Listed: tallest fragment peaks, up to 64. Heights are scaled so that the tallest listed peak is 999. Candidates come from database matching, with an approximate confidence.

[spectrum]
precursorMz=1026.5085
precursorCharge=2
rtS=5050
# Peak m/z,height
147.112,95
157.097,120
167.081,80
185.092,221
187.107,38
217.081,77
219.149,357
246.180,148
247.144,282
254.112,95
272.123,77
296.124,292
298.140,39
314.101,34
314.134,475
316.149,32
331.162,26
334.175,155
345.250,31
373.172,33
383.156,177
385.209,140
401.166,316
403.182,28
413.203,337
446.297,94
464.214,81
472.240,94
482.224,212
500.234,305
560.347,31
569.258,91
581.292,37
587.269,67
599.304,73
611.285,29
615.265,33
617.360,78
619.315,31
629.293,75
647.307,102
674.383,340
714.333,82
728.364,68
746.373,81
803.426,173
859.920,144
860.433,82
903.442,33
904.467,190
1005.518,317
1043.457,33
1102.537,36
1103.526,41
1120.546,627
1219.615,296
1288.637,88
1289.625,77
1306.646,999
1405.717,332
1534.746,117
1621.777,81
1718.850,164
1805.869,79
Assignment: FVSPSEVSVDTTEGGNTVVK
P(correct): 0.99
Next best: none found
Formula: C88H142N22O34
Error: -1.7 ppm
Share of listed intensity explained: 87%
Bond coverage: 18 of 19
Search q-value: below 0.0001
Organism: Glycine max
Precursor neutral mass: 2051.002 Da
Residues the ladder does not order: F1-V2
Fragment matches:
147.112 y1
157.097 SP-CO internal
167.081 SP-H2O internal
185.092 SP internal
187.107 VS internal
217.081 SE internal
219.149 a2
246.180 y2
247.144 b2
254.112 SPS-H2O internal
272.123 SPS internal
296.124 PSE-H2O internal
298.140 SEV-H2O internal
314.134 PSE internal
316.149 SEV internal
334.175 b3
345.250 y3
401.166 SPSE internal
403.182 SEVS internal
413.203 PSEV internal
446.297 y4
500.234 PSEVS internal
560.347 y5
599.304 PSEVSV internal
617.360 y6
629.293 b6-H2O
647.307 b6
674.383 y7
728.364 b7-H2O
746.373 b7
803.426 y8
859.920 y17^2
903.442 y18^2
904.467 y9
1005.518 y10
1102.537 y11-H2O
1103.526 y11-NH3
1120.546 y11
1219.615 y12
1288.637 y13-H2O
1289.625 y13-NH3
1306.646 y13
1405.717 y14
1534.746 y15
1621.777 y16
1718.850 y17
1805.869 y18

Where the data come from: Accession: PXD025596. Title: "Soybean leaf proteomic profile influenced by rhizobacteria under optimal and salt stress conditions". Derived from Glycine max. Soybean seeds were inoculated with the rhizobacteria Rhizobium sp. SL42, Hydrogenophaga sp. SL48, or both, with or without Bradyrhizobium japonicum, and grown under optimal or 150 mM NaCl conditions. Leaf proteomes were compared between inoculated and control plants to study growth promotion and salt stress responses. The sample: material: leaf; setting: growth chamber, vermiculite; time: 28 days after planting. Proteins were cut into peptides with trypsin. Source instrument: Q Exactive HF.